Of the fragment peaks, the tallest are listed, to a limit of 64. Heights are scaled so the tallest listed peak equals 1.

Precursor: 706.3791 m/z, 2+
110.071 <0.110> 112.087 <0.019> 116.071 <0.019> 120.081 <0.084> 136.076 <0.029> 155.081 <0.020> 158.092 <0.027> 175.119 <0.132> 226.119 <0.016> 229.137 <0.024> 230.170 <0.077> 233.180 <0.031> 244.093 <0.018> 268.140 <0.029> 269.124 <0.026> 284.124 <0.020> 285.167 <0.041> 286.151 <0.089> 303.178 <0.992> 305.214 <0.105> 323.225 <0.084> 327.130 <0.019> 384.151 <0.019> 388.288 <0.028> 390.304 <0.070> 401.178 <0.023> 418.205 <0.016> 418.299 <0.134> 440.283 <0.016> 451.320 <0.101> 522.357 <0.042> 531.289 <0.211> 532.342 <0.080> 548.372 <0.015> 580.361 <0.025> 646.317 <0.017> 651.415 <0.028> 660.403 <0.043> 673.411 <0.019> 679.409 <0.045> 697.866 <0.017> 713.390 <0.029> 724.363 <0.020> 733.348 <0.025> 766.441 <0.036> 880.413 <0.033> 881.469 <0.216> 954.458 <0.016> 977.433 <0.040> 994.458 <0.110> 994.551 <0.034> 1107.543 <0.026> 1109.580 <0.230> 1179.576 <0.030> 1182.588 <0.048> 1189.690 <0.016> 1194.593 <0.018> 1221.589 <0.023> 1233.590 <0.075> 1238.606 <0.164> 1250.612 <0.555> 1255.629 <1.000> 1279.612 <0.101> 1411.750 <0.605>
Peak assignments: 175.12 (y1), 303.18 (y2), 418.21 (y3), 531.29 (y4), 646.32 (y5), 733.35 (y6), 880.41 (y7), 994.46 (y8), 418.30 (b1), 532.34 (b2), 679.41 (b3), 766.44 (b4), 881.47 (b5), 994.55 (b6), 1109.58 (b7), 158.09 (y1-NH3), 285.17 (y2-H2O), 286.15 (y2-NH3), 401.18 (y3-NH3), 977.43 (y8-NH3), 390.30 (a1), 651.42 (a3), 697.87 (parent-NH3^2), 1411.75 (parent), 244.09 (internal-DQ), 112.09 (immonium R-NH3), 120.08 (immonium F), 305.21 (tag ion)
Candidates:
1. [TMTpro]-INFSDLDQR, confident
PTMs: a TMTpro tag on the N-terminus
Calculated mass: 1410.7428 Da
Cleavages seen: 8 of 8
Measured neutral mass: 1410.744 Da
Order not shown by the fragments: none

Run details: The analysed material came from Rattus norvegicus. Recorded for this sample: material: hippocampus; time: young adult (8 weeks old at start); tmt mix: ethanol gavage and water gavage rats; fraction: 1. Proteins were proteolysed with trypsin. Analysis was carried out on Q Exactive HF.